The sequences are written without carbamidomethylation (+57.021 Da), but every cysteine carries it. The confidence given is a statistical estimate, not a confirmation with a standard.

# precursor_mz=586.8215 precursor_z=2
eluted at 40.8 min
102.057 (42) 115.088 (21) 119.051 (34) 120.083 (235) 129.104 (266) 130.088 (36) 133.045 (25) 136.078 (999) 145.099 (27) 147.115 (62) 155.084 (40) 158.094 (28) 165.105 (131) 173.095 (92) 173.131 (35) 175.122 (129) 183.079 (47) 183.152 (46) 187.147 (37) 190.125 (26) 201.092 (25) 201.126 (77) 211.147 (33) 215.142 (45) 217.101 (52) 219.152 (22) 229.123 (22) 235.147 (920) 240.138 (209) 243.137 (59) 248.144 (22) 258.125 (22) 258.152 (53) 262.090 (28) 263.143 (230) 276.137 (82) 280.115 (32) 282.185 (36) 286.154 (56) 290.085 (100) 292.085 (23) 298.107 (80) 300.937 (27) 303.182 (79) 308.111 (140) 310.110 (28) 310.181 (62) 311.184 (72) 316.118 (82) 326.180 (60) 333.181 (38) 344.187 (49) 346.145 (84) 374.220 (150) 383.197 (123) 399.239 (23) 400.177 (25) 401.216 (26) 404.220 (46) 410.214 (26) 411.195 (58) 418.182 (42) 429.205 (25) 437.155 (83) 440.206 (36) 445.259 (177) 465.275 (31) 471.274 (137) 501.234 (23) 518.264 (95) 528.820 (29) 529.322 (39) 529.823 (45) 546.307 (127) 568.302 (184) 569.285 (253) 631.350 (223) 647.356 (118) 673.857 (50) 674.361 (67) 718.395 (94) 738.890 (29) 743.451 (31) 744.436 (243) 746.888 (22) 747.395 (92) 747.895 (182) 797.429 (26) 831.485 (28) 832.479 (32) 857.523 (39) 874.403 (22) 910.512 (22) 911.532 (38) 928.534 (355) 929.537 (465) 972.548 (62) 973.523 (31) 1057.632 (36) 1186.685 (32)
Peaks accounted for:
* 129.104 = y1-H2O
* 744.436 = y7
* 631.350 = y6
* 518.264 = y5
* 173.095 = a2
* 316.118 = b3
* 298.107 = b3-H2O
* 147.115 = y1
* 972.548 = y9
* 411.195 = b4-H2O
* 258.152 = y2-H2O
* 183.079 = b2-H2O
* 404.220 = y4
* 102.057 = a1
* 857.523 = y8
* 333.181 = y3
* 130.088 = y1-NH3
* 201.092 = b2
* 429.205 = b4
* 501.234 = y5-NH3
Top hit: EADIIINAGEK [90%]
Modifications: none; Calculated mass: 1171.6085 Da; Cleavages seen: 8 of 10; Source protein: Protein translocase subunit SecA (secA, A0A2X0R1Y7); Organism: Brochothrix thermosphacta; Measured neutral mass: 1171.628 Da; Residues the ladder does not order: E1-A2, G9-E10
Probable co-eluting peptide: YVFCEKPLATTAAGAR (3+, m/z 585.64): y1 175.122, b2 263.143, y3 303.182, y4 374.220, b3 410.214, y5 445.259, y6 546.307, y7 647.356, y8 718.395, y9 831.485, y10 928.534

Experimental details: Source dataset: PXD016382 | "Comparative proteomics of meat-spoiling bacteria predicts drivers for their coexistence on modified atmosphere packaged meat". Proteolysis was carried out with trypsin. Tandem mass spectra were obtained on Q Exactive HF-X by means of HCD fragmentation.